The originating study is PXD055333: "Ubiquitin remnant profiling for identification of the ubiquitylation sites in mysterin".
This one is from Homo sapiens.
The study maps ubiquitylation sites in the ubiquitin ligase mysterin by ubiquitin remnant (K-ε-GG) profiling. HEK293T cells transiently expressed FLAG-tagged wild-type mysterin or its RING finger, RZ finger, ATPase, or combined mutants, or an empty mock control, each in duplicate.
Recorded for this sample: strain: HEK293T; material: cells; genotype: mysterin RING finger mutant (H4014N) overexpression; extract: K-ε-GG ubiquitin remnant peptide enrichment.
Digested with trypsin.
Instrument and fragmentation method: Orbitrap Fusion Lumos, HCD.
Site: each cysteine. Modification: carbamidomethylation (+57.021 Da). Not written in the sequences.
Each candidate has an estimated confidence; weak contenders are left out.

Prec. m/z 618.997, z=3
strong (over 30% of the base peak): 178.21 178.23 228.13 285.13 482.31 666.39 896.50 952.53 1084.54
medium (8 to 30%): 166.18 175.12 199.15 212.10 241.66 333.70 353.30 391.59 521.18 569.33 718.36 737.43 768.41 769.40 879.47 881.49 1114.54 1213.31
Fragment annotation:
175.12 → y1
482.31 → y4
241.66 → y4^2+
666.39 → y6
333.70 → y6^2+
737.43 → y7
1084.54 → y10
212.10 → b3-H2O
Rank 1: ASAVLSK(gg)SMEAPSPPLR [probable, 90%]
Modified residues: a diglycine remnant of ubiquitin on K7; Calculated mass: 1853.9669 Da; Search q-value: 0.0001; Source protein: Separin (ESPL1, Q14674); Protein positions: 318-334; Measured neutral mass: 1853.969 Da; Residues the ladder does not order: A1-K7, S8-E10, P12-S13, P14-L16